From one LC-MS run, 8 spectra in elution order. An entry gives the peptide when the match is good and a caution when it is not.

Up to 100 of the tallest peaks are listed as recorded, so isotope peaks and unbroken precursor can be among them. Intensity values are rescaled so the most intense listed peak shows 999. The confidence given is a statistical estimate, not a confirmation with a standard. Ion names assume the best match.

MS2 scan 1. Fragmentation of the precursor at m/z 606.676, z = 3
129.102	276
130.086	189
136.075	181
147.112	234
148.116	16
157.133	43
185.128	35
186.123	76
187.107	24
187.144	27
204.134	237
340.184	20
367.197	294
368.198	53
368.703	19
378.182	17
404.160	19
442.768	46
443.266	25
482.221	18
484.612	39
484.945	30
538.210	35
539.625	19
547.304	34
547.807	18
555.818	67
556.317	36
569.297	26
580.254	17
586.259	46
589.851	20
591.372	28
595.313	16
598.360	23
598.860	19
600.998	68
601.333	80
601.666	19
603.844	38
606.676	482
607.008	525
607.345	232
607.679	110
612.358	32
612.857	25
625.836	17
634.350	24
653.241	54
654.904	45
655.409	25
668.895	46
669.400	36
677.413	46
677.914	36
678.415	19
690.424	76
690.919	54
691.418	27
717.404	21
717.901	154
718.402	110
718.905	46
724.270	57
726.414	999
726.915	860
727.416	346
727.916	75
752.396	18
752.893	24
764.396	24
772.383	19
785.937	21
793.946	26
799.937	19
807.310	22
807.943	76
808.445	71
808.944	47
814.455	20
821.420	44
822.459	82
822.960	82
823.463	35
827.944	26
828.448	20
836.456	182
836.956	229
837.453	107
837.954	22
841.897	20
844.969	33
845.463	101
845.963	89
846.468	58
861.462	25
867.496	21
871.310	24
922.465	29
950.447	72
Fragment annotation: 726.41 = b12++, 726.92 = b12++ isotope, 607.01 = precursor+++ isotope, 606.68 = precursor+++, 727.42 = b12++ 2nd isotope, 367.20 = y3, 129.10 = y1-H2O, 204.13 = y2, 147.11 = y1, 607.35 = precursor+++ 2nd isotope, 836.96 = b14++ isotope, 130.09 = y1-NH3, 836.46 = b14++, 136.08 = imm(Y), 717.90 = b12-NH3++, 607.68 = precursor+++ 3rd isotope, 718.40 = b12-NH3++ isotope, 837.45 = b14++ 2nd isotope, 601.33 = precursor-NH3+++ isotope, 807.94 = b13++, 186.12 = y2-H2O, 727.92 = b12++ 3rd isotope, 808.45 = b13++ isotope, 601.00 = precursor-NH3+++, 555.82 = b9++, 368.20 = y3 isotope, 808.94 = b13++ 2nd isotope, 442.77 = b7++, 718.91 = b12-NH3++ 2nd isotope, 668.90 = b11++, 157.13 = a2, 603.84 = b10-NH3++, 556.32 = b9++ isotope, 669.40 = b11++ isotope, 185.13 = b2, 547.30 = b9-NH3++, 612.36 = b10++, 591.37 = b5, 827.94 = b14-NH3++, 443.27 = b7++ isotope, 612.86 = b10++ isotope, 752.89 = y12-NH3++ isotope, 187.11 = y2-NH3, 837.95 = b14++ 3rd isotope, 867.50 = b7-NH3, 717.40 = b12-H2O++, 340.18 = internal PEL, 828.45 = b14-NH3++ isotope, 601.67 = precursor-NH3+++ 2nd isotope, 547.81 = b9-NH3++ isotope, 482.22 = y4, 752.40 = y12-NH3++, 148.12 = y1 isotope, 595.31 = y5
Interpretation: ALIHRHRPELIDYGK (very strong, 99%)
Calculated monoisotopic mass: 1817.0060 Da | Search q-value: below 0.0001

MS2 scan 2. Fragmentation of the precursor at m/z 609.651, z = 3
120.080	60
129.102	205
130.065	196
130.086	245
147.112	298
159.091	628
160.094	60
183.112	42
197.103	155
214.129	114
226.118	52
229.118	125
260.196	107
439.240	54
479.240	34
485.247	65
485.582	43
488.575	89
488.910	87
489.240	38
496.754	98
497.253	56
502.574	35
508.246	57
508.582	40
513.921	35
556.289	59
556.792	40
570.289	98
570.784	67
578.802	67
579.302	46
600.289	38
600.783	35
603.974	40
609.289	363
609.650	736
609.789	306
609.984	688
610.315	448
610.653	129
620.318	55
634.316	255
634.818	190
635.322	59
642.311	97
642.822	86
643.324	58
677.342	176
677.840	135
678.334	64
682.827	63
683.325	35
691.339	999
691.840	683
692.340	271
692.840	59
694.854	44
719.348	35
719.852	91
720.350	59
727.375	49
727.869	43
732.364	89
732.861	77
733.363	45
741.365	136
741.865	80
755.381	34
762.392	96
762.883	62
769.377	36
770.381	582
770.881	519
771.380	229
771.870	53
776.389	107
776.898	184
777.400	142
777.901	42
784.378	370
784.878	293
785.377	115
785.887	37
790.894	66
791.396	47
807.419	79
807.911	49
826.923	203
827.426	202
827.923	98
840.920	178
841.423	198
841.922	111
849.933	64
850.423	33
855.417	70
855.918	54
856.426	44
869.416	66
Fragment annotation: 691.34 = b12++, 609.65 = precursor+++, 609.98 = precursor+++ isotope, 691.84 = b12++ isotope, 159.09 = imm(W), 610.32 = precursor+++ 2nd isotope, 784.38 = b13++, 147.11 = y1, 784.88 = b13++ isotope, 692.34 = b12++ 2nd isotope, 634.32 = b11++, 130.09 = y1-NH3, 129.10 = y1-H2O, 841.42 = b14++ isotope, 634.82 = b11++ isotope, 840.92 = b14++, 197.10 = b2-NH3, 610.65 = precursor+++ 3rd isotope, 785.38 = b13++ 2nd isotope, 214.13 = b2, 841.92 = b14++ 2nd isotope, 260.20 = y2, 496.75 = b9++, 570.29 = b10++, 682.83 = b12-NH3++, 160.09 = imm(W) isotope, 120.08 = imm(F), 635.32 = b11++ 2nd isotope, 692.84 = b12++ 3rd isotope, 497.25 = b9++ isotope, 439.24 = b4, 226.12 = internal PQ, 694.85 = y11++, 603.97 = precursor-NH3+++, 683.33 = b12-NH3++ isotope
Interpretation: GRPQPGRENFQNWLK (very strong, 99%)
Calculated monoisotopic mass: 1825.9336 Da | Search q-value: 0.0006

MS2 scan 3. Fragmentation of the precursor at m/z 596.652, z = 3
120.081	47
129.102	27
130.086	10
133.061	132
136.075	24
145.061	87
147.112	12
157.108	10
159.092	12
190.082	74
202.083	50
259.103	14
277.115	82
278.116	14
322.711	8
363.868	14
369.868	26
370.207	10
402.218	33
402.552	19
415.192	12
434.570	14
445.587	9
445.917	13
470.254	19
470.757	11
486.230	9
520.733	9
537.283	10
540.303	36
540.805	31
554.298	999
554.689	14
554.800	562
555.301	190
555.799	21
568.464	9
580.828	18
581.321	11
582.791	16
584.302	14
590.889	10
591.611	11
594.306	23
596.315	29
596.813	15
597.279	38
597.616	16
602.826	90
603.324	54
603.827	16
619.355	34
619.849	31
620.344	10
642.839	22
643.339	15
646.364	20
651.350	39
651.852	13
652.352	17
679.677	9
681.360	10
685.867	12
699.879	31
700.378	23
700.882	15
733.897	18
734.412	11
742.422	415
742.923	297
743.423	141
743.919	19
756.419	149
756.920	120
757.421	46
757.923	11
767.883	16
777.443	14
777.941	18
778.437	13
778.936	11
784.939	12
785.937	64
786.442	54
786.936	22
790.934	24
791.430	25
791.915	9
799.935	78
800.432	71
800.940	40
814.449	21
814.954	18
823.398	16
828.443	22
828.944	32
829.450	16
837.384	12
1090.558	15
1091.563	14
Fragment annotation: 554.30 = b10++, 554.80 = b10++ isotope, 555.30 = b10++ 2nd isotope, 756.42 = b14++, 133.06 = y2, 756.92 = b14++ isotope, 602.83 = b11++, 145.06 = internal SG, 277.12 = y4, 799.94 = b15++, 190.08 = y3, 800.43 = b15++ isotope, 603.32 = b11++ isotope, 202.08 = internal SGG, 757.42 = b14++ 2nd isotope, 800.94 = b15++ 2nd isotope, 651.35 = b12++, 828.94 = b16++ isotope, 699.88 = b13++, 791.43 = b15-NH3++, 790.93 = b15-H2O++, 700.38 = b13++ isotope, 594.31 = b11-NH3++, 642.84 = b12-NH3++, 828.44 = b16++, 555.80 = b10++ 3rd isotope, 470.25 = b8++, 652.35 = b12++ 2nd isotope, 829.45 = b16++ 2nd isotope, 603.83 = b11++ 2nd isotope, 1090.56 = b10-NH3, 700.88 = b13++ 2nd isotope, 643.34 = b12-NH3++ isotope, 1091.56 = b10-NH3 isotope, 278.12 = y4 isotope, 584.30 = y7, 259.10 = y4-H2O, 651.85 = b12++ isotope, 415.19 = b3, 757.92 = b14++ 3rd isotope, 470.76 = b8++ isotope, 681.36 = y8, 486.23 = b4
Interpretation: REEAPSLRPAPPPISGGG (very strong, 99%)
Calculated monoisotopic mass: 1786.9326 Da | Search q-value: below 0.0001

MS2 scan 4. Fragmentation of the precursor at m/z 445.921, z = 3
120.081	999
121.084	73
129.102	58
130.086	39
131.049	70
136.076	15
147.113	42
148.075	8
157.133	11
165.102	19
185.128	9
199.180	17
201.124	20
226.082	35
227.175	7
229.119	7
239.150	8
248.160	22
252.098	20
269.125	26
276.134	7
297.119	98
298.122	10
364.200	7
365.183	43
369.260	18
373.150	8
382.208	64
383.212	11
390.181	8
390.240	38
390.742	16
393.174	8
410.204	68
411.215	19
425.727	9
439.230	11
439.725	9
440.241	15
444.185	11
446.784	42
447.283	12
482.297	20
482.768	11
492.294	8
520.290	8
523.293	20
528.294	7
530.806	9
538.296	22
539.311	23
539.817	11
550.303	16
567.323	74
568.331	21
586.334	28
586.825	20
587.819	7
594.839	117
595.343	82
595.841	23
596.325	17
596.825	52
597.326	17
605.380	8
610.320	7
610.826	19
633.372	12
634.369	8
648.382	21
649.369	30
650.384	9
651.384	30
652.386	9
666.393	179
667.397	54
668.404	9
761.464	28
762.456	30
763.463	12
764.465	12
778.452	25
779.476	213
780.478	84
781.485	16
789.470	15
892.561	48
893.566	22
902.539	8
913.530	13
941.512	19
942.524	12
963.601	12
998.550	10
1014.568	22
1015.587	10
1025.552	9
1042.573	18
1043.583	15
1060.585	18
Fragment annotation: 120.08 = imm(F), 779.48 = y6, 666.39 = y5, 594.84 = y10++, 297.12 = internal QN[Ammonia-loss]A, 780.48 = y6 isotope, 595.34 = y10++ isotope, 567.32 = y4, 121.08 = imm(F) isotope, 410.20 = internal QN[Ammonia-loss]AL, 129.10 = y1-H2O, 667.40 = y5 isotope, 892.56 = y7, 147.11 = y1, 130.09 = y1-NH3, 390.24 = y6++, 226.08 = internal QN[Ammonia-loss], 649.37 = y5-NH3, 762.46 = y6-NH3, 761.46 = y6-H2O, 595.84 = y10++ 2nd isotope, 893.57 = y7 isotope, 248.16 = y2, 648.38 = y5-H2O, 568.33 = y4 isotope, 482.30 = y8++, 369.26 = internal LVR, 199.18 = internal LL-CO, 550.30 = y4-NH3, 781.49 = y6 2nd isotope, 390.74 = y6++ isotope, 136.08 = imm(Y), 440.24 = precursor-NH3+++, 763.46 = y6-NH3 isotope, 963.60 = y8, 444.19 = b4, 157.13 = internal AL-CO, 298.12 = internal QN[Ammonia-loss]A isotope, 530.81 = y9++, 185.13 = internal AL, 668.40 = y5 2nd isotope, 520.29 = internal VRYT, 373.15 = b3, 227.18 = internal LL, 276.13 = b2
Interpretation: FQN[Ammonia-loss]ALLVRYTK (weak, 45%); FQ[Ammonia-loss]NALLVRYTK (very weak, 30%); other (very weak, 25%)

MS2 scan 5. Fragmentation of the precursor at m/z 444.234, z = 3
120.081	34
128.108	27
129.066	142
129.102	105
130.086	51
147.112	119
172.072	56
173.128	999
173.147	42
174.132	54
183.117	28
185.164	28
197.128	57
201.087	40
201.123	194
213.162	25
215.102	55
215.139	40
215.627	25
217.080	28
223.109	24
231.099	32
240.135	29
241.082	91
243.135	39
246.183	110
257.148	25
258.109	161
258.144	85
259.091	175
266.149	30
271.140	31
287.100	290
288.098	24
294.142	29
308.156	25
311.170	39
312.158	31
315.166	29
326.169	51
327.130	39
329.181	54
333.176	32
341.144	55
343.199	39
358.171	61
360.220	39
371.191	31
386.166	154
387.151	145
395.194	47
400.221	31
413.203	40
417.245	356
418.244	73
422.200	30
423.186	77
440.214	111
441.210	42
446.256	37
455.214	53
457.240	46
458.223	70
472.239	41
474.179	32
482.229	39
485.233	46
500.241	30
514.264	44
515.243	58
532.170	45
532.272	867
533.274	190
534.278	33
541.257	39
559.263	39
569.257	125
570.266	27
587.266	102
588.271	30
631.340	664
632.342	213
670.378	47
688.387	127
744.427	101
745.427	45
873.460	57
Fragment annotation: 173.13 = a2, 532.27 = y5, 631.34 = y6, 417.25 = y4, 287.10 = internal DGN, 632.34 = y6 isotope, 201.12 = b2, 533.27 = y5 isotope, 259.09 = internal EE, 258.11 = internal GAE, 386.17 = internal VDGN, 387.15 = internal GAEE, 129.07 = internal GA, 569.26 = b6-H2O, 147.11 = y1, 440.21 = b5-H2O, 246.18 = y2, 129.10 = y1-H2O, 587.27 = b6, 744.43 = y7, 241.08 = internal EE-H2O, 258.14 = b3, 418.24 = y4 isotope, 458.22 = b5, 515.24 = y5-NH3, 873.46 = y8, 172.07 = internal GN, 215.10 = internal VD, 174.13 = a2 isotope, 329.18 = b4, 130.09 = y1-NH3, 745.43 = y7 isotope, 514.26 = y5-H2O, 201.09 = internal AE, 215.14 = internal EI-CO, 360.22 = y3, 343.20 = y3-NH3, 311.17 = b4-H2O, 243.14 = internal EI, 534.28 = y5 2nd isotope, 231.10 = internal EE-CO, 400.22 = y4-NH3, 371.19 = internal IGAE, 271.14 = internal GNV, 588.27 = b6 isotope, 240.14 = b3-H2O, 185.16 = internal IV-CO, 213.16 = internal IV
Interpretation: SIGAEEIVDGNVK (very strong, 99%)
Calculated monoisotopic mass: 1329.6776 Da | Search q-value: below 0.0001

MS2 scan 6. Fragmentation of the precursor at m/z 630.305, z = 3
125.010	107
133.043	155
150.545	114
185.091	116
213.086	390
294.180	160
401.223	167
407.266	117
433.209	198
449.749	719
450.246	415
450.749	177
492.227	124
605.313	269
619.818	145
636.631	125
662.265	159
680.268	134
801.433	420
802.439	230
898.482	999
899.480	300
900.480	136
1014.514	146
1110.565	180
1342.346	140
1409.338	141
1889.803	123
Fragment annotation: 898.48 = y8, 449.75 = y8++, 801.43 = y7, 213.09 = internal PD, 899.48 = y8 isotope, 605.31 = y5, 802.44 = y7 isotope, 433.21 = b4, 1110.57 = y10, 401.22 = y7++, 294.18 = internal PPV, 662.27 = b6-H2O, 133.04 = imm(C(cam)), 900.48 = y8 2nd isotope, 680.27 = b6, 492.23 = y4, 407.27 = internal PPVI, 185.09 = internal PD-CO
Interpretation: PTFSSC[Carbamidomethyl]VPDPPVISEEK (strong, 90%)
Calculated monoisotopic mass: 1887.8924 Da | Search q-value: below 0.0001

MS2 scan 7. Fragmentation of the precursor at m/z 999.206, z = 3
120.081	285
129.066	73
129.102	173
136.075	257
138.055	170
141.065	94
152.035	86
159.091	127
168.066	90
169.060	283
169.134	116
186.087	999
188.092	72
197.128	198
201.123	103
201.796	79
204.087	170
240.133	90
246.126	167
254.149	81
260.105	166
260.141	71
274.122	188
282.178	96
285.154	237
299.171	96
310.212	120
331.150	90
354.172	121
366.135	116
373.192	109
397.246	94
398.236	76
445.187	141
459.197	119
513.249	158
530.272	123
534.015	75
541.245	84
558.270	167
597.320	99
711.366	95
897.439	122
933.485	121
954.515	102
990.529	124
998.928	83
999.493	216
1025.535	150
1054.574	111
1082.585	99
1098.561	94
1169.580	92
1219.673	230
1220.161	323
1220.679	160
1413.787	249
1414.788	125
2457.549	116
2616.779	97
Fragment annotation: 186.09 = b2, 169.06 = b2-NH3, 1413.79 = y13, 285.15 = b3, 1219.67 = y22++, 558.27 = b5, 1025.54 = b10, 445.19 = b4, 159.09 = imm(W), 1414.79 = y13 isotope, 990.53 = b18++, 530.27 = a5, 310.21 = internal LPV, 373.19 = internal VC[Carbamidomethyl]L, 954.52 = b9, 397.25 = internal PVIS, 1098.56 = b20++, 541.25 = b5-NH3
Interpretation: GQVC[Carbamidomethyl]LPVISAENWKPATKTDQVIQSLI (strong, 90%)
Calculated monoisotopic mass: 2994.5848 Da | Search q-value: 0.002

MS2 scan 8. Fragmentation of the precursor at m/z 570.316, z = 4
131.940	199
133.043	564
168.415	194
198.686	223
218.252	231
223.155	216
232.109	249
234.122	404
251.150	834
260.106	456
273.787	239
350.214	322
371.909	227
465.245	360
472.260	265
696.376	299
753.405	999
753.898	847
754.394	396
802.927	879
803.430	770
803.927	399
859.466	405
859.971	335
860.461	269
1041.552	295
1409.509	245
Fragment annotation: 753.41 = b13++, 802.93 = b14++, 251.15 = b2, 803.43 = b14++ isotope, 133.04 = imm(C(cam)), 260.11 = internal VC[Carbamidomethyl], 859.47 = b15++, 803.93 = b14++ 2nd isotope, 465.25 = b4, 859.97 = b15++ isotope, 350.21 = b3, 696.38 = b12++, 472.26 = internal VLVC[Carbamidomethyl], 232.11 = internal VC[Carbamidomethyl]-CO, 223.16 = a2
Interpretation: LHVDPENFRLLGNVLVC[Carbamidomethyl]VLA (strong, 90%)
Calculated monoisotopic mass: 2277.2304 Da | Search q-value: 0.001

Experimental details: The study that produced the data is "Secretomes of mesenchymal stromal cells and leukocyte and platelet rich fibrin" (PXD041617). The sample derives from Homo sapiens. The study compares the secreted proteome of human bone marrow mesenchymal stromal cells with that of leukocyte- and platelet-rich fibrin, an established growth-factor therapy, in the context of wound healing and regeneration. Conditioned media from three donors per group were analysed by label-free quantitative proteomics, with an additional pooled sample per group. Experimental condition: material: L-PRF conditioned medium; extract: conditioned medium, 3 kDa ultrafiltration. Digestion enzyme: trypsin. The peptide ions were fragmented by HCD; the mass spectrometer was LTQ Orbitrap Elite.